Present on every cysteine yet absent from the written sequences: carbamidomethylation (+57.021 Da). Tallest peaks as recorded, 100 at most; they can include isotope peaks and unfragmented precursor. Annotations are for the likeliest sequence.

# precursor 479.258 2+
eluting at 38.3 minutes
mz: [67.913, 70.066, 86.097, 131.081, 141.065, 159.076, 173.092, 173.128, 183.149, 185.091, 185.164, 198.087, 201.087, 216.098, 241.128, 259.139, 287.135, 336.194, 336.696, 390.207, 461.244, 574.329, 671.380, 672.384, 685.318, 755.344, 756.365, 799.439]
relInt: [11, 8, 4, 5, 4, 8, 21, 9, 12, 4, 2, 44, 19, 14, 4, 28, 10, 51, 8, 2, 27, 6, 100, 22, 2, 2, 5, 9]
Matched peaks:
mz,ion
390.207,y3
461.244,y4
574.329,y5
671.380,y6
336.194,y6 2+
799.439,y8
159.076,b2
216.098,b3
287.135,b4
141.065,b2-H2O
198.087,b3-H2O
131.081,a2
259.139,a4
173.092,int AT
70.066,imm. P
86.097,imm. L/I
336.696,y6 2+ isotope
672.384,y6 isotope
Proposed sequence: GTGAPIATNR (prob. 99%)
Theoretical neutral mass: 956.5039 Da
Intensity explained: 85%
Bond coverage: 6 of 9
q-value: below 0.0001
Protein's organism: Pseudomonas putida
Neutral mass: 956.501 Da

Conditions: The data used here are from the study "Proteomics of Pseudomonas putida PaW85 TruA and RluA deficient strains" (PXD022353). Species of origin: Pseudomonas putida KT2440. Conditions of this sample: strain: PaW85 (KT2440 isogenic); material: whole cells; genotype: rluA deletion; medium: M9 glucose + casamino acids; time: mid-log phase. Protease: trypsin. Spectrometer: LTQ Orbitrap XL.